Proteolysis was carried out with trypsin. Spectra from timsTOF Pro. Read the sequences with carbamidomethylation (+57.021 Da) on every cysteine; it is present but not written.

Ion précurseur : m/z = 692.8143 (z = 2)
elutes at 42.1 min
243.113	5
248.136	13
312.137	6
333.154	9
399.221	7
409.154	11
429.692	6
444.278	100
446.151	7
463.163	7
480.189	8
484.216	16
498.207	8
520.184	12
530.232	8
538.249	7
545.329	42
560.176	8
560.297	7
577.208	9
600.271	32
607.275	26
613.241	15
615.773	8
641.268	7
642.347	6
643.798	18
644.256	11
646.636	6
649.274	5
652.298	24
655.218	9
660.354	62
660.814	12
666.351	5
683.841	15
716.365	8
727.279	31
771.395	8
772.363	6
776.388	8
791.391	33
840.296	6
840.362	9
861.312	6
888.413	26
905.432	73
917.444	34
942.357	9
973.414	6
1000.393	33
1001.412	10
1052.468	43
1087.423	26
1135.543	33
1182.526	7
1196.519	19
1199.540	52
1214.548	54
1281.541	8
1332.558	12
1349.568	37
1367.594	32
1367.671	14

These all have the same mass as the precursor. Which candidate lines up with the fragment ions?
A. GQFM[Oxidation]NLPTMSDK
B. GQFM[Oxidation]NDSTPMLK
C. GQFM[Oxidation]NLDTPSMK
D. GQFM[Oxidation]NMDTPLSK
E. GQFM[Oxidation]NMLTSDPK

Result: D, GQFM[Oxidation]NMDTPLSK. Count of matched b and y ions: 7 for A, 7 for B, 7 for C, 11 for D and 8 for E.

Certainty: almost certain, 99%
Ions assigned: b3 at 333.154, TPLS internal at 399.221, FM[Oxidation]N internal at 409.154, y4 at 444.278, b4-17 at 463.163, b4 at 480.189, b5-64 at 530.232, y5 at 545.329, b5-17 at 577.208, y10^2 at 600.271, y6-18 at 642.347, y6 at 660.354, precursor-64^2 at 660.814, y7 at 791.391, b7 at 840.296, y8-17 at 888.413, y8 at 905.432, y9 at 1052.468, y10-64 at 1135.543, y10 at 1199.540
Looks chimeric with: NALSCLNDYCR (2+, m/z 693.30): y3 at 498.207, y5 at 727.279, y6 at 840.362, y7 at 1000.393, y8 at 1087.423